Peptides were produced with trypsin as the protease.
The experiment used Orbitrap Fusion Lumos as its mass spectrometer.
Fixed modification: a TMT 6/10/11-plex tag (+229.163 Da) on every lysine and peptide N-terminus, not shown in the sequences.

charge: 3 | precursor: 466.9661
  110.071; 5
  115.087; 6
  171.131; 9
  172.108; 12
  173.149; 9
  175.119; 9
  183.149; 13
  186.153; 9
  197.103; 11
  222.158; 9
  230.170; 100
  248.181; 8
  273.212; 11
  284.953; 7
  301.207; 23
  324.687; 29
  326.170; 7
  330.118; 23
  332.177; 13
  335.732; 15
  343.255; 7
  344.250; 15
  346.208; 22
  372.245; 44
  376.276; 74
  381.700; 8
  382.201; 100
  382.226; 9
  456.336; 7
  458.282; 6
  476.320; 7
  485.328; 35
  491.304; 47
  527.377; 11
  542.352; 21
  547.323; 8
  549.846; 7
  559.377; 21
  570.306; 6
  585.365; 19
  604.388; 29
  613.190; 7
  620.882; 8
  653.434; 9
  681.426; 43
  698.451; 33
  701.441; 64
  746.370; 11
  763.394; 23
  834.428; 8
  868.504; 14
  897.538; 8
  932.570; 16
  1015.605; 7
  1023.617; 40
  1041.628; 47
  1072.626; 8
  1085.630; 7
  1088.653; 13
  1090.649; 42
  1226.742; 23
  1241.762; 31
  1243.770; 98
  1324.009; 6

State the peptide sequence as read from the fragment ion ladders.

Precursor m/z 466.9661 at 3+ works out to 1397.876 Da neutral mass.

y series, read from the C-terminus, beginning at water plus a proton (19.018):
y1 376.276: +357.258 = K(+229.16)
y2 491.304: +115.028 = D
y3 604.388: +113.084 = L/I
y4 701.441: +97.053 = P
Delta (MH+ - last y): 697.44 = a gap, left open

b ions, from the N-terminus, starting at a proton (1.007):
b1 301.207: +300.200 = A with the terminal +229.16
b2 372.245: +71.038 = A
b3 485.328: +113.083 = L/I
b4 542.352: +57.024 = G
b5 698.451: +156.099 = R
b? 1023.617: +325.166 = a gap, left open
Final b -> MH+ less water: 357.26 = K(+229.16)

The matched sequence, AALGRPLDK, has a theoretical mass of 1397.876 Da. Note that the steps do not separate L from I.

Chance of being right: 0.99
Fragment matches:
376.276 → y1
491.304 → y2
604.388 → y3
701.441 → y4
549.846 → y8²⁺
301.207 → b1
372.245 → b2
485.328 → b3
542.352 → b4
698.451 → b5
1023.617 → b8
897.538 → y6-NH3
681.426 → b5-NH3
273.212 → a1
344.250 → a2
326.170 → int. PLD
230.170 → intact tag